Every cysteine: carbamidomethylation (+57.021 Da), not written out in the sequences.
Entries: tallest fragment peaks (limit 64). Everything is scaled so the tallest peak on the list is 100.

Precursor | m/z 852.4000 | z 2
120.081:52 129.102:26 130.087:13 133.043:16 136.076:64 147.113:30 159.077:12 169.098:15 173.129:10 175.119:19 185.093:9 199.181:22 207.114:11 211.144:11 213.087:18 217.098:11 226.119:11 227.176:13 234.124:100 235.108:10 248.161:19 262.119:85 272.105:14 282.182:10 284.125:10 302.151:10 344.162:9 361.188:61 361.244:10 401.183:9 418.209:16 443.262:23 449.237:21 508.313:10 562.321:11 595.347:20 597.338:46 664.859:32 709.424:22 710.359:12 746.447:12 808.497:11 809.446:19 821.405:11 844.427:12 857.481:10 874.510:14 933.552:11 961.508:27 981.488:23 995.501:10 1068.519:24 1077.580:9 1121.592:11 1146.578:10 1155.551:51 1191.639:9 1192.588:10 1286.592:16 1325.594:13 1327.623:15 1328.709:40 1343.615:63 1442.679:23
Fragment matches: 147.113 y1 | 248.161 y2 | 361.244 y3 | 508.313 y4 | 595.347 y5 | 809.446 y7 | 981.488 y9 | 1068.519 y10 | 1155.551 y11 | 1286.592 y12 | 1343.615 y13 | 1442.679 y14 | 262.119 b2 | 361.188 b3 | 418.209 b4 | 129.102 y1-H2O | 130.087 y1-NH3 | 1325.594 y13-H2O | 344.162 b3-NH3 | 401.183 b4-NH3 | 234.124 a2 | 207.114 internal SF-CO | 217.098 internal SF-H2O | 235.108 internal SF | 449.237 internal SFLT | 120.081 Imm-F
Candidate: NFVGMSSGDVDSFLTK (prob. 0.99)
Calculated mass: 1702.7872 Da
Error: -1.0 ppm
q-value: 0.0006
Protein: Ribosomal protein S12 (GL50803_0033862, A8BUG8)
Position in protein: 106-121

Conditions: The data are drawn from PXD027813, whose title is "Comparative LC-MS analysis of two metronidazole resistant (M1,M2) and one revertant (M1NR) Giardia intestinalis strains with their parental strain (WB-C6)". The analysed material came from Giardia lamblia ATCC 50803. Peptides were generated by digestion with trypsin. Peptides were fragmented with HCD and the spectra were recorded on Q Exactive Plus.